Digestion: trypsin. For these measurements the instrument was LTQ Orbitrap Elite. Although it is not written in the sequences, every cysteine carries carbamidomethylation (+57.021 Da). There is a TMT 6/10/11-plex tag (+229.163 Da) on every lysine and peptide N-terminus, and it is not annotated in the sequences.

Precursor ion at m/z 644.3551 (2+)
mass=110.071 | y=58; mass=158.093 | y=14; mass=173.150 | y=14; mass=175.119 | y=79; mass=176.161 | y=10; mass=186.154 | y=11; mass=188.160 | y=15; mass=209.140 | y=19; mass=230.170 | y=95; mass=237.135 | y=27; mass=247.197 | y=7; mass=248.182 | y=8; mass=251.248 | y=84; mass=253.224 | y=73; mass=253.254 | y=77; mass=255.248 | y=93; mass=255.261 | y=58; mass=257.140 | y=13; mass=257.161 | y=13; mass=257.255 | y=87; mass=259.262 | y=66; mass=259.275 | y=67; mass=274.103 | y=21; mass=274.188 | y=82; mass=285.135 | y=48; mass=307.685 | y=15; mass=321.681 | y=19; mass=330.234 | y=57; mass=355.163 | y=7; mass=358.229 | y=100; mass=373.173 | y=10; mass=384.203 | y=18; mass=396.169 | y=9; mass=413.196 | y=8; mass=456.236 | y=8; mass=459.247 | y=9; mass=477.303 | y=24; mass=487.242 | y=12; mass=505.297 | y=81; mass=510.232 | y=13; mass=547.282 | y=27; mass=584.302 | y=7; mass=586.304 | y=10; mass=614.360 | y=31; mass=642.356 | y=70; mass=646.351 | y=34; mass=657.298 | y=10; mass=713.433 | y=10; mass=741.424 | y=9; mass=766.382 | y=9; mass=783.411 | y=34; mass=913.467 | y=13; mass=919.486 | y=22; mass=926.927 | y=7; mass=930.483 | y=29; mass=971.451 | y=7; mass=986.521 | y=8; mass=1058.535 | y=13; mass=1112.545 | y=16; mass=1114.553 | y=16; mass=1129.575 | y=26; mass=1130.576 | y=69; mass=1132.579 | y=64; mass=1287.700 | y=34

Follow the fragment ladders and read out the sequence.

From precursor m/z 644.3551 and charge 2+, the neutral mass comes to 1286.696 Da.

y series, reading in from the C-terminus, initial value water plus a proton (19.018):
y1 175.119: +156.101 = R
y2 274.188: +99.069 = V
y(n) 547.282: +273.094 = possibly S + W
y(n) 646.351: +99.069 = V
y(n) 783.411: +137.060 = H
y(n) 930.483: +147.072 = F
The last y ion falls 357.22 short of MH+, which corresponds to Q with the terminal +229.16

b series read N-terminus first; origin at a proton (1.007):
b1 358.229: +357.222 = Q with the terminal +229.16
b2 505.297: +147.068 = F
b3 642.356: +137.059 = H
b4 741.424: +99.068 = V

So far the sequence reads QFHV[273.094 Da]VR, with masses in place of the unread parts.

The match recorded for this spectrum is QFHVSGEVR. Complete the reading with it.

273.094 Da is SGE, whose residues add up to 273.096.
Total: 1286.693 Da calculated, 1286.696 Da from the precursor.

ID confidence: 99%
Assignments: 175.12: y1 | 274.19: y2 | 547.28: y5 | 646.35: y6 | 783.41: y7 | 930.48: y8 | 358.23: b1 | 505.30: b2 | 642.36: b3 | 741.42: b4 | 158.09: y1-NH3 | 257.16: y2-NH3 | 766.38: y7-NH3 | 330.23: a1 | 477.30: a2 | 614.36: a3 | 713.43: a4 | 1287.70: p | 274.10: int(SGE) | 373.17: int(VSGE) | 384.20: int(FHV) | 110.07: H immonium | 230.17: whole tag